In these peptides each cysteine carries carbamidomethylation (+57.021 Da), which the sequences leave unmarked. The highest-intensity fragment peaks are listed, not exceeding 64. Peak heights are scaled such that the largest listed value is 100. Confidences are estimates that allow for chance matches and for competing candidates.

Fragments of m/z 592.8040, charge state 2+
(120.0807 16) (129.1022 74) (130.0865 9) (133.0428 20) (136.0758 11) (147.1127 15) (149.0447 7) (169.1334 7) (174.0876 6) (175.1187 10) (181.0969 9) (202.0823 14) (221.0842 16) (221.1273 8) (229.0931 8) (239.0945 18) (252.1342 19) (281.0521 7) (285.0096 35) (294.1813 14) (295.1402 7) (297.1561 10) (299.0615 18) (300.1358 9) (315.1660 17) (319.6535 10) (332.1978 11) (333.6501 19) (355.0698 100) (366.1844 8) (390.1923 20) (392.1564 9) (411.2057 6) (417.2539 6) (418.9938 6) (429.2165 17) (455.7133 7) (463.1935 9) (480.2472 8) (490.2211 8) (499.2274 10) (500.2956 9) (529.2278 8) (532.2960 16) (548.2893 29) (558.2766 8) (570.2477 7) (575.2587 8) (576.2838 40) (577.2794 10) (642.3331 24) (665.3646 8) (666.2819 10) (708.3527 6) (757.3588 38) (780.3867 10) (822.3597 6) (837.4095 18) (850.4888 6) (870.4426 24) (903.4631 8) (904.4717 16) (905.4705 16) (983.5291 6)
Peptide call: NSLLDGGAANPR - 0.85
Mods: none
Formula: C48H81N17O18
Monoisotopic mass: 1183.5945 Da
Precursor mass error: -0.9 ppm
Intensity explained: 15%
Backbone bonds with an ion: 5 of 11
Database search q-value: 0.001
Protein: Fucose binding lectin (B5AXH0)
Protein positions: 106-117
Neutral mass: 1183.593 Da
Specificity: one end was not made by the enzyme
Peak labels: 174.0876 = a2, 175.1187 = y1, 202.0823 = b2, 297.1561 = b3-H2O, 315.1660 = b3, 642.3331 = y7, 757.3588 = y8, 870.4426 = y9, 983.5291 = y10

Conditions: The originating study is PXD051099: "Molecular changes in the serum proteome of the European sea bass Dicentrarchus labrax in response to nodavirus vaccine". Sample from Dicentrarchus labrax. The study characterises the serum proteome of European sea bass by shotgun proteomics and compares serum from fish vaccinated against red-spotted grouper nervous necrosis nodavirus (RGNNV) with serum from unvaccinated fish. Experimental condition: material: blood serum. The proteins underwent trypsin digestion. Acquired on Orbitrap Exploris 480.